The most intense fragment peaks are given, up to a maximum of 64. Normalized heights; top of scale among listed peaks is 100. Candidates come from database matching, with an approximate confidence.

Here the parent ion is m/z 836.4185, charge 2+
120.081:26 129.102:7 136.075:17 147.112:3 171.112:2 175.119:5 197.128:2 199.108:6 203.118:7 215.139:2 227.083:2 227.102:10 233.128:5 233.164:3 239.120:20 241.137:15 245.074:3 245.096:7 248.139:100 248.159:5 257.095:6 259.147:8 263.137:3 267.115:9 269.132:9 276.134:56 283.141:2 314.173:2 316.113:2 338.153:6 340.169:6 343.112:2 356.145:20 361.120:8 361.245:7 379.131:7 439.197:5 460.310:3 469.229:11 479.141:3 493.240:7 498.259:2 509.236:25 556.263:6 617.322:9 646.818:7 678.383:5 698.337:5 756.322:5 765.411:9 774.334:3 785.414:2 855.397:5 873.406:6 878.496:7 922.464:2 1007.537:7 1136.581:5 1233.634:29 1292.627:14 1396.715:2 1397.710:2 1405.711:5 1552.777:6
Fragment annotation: a2 248.14 | b2 276.13 | y11 1233.63 | F immonium 120.08 | PEE internal 356.15 | Y immonium 136.08 | PEEI internal 469.23 | PE internal 227.10 | y7 765.41 | y11^2 617.32 | y8 878.50 | y1-H2O 129.10 | y9 1007.54 | y3 361.25 | PE-CO internal 199.11 | PEEIS internal 556.26 | y6 678.38 | b3 439.20 | y2 248.16 | y10 1136.58 | y4 460.31 | y1 147.11 | y12 iso1 1397.71 | y12 1396.72 | LT-H2O internal 197.13 | LT internal 215.14
Candidate peptides:
#1 (+57.02)-AFYPEEISSMVLTK | 70%
#2 something else | 30%

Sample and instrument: Species sampled: Homo sapiens. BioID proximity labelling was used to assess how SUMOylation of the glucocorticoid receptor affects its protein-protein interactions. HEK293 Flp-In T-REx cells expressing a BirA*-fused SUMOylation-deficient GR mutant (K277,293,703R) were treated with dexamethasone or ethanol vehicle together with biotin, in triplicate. Experimental condition: strain: Flp-In 293 T-REx; material: cells; genotype: BirA*-GR3KR SUMOylation-deficient glucocorticoid receptor (K277,293,703R), tetracycline-inducible; treatment: vehicle (ethanol); time: 6 h; extract: Strep-Tactin biotin pull-down. Proteolytic enzyme: trypsin. Setup: LTQ Orbitrap Elite, HCD.